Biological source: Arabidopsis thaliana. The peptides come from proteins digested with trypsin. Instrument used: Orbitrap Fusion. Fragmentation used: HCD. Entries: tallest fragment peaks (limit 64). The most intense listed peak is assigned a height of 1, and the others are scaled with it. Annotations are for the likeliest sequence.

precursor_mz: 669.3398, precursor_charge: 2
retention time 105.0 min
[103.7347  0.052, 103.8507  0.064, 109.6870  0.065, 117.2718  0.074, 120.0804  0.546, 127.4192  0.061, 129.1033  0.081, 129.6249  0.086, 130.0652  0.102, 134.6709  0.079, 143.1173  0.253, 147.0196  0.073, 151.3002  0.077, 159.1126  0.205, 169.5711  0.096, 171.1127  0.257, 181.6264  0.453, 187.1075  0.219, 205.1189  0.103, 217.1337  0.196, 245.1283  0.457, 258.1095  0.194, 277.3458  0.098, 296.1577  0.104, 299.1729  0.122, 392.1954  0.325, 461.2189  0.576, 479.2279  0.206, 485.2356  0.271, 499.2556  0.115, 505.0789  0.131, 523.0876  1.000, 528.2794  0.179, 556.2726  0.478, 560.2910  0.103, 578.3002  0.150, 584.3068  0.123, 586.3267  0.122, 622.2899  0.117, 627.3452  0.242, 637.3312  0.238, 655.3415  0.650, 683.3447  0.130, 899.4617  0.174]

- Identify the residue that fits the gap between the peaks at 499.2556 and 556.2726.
  The gap equals 57.0170 and corresponds to glycine (G), which has a residue mass of 57.0215.

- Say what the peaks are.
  [(205.1189, "y2"), (683.3447, "y6"), (171.1127, "b2"), (299.1729, "b4"), (499.2556, "b6"), (556.2726, "b7"), (655.3415, "b8"), (899.4617, "b10"), (187.1075, "y2-H2O"), (637.3312, "b8-H2O"), (143.1173, "a2"), (528.2794, "a7"), (627.3452, "a8"), (258.1095, "internal-AGE"), (392.1954, "internal-PFF"), (479.2279, "internal-PFFS"), (578.3002, "internal-PFFSV"), (120.0804, "Imm-F")]

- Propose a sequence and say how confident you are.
  AVAGEAGVPFFSVS
Posterior probability: 99%

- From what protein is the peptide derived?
  Probable inactive ATP-dependent zinc metalloprotease FTSHI 3, chloroplastic (FTSHI3, Q9M895), residues 386 to 399 (shared; other genes: 1).

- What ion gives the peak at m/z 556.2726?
  The ion b7 accounts for m/z 556.2726: the first 7 residues (AVAGEAG), charge 1+.

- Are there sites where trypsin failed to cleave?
  There are none.

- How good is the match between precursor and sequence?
  A theoretical m/z of 669.3404 puts the error at -0.9 ppm.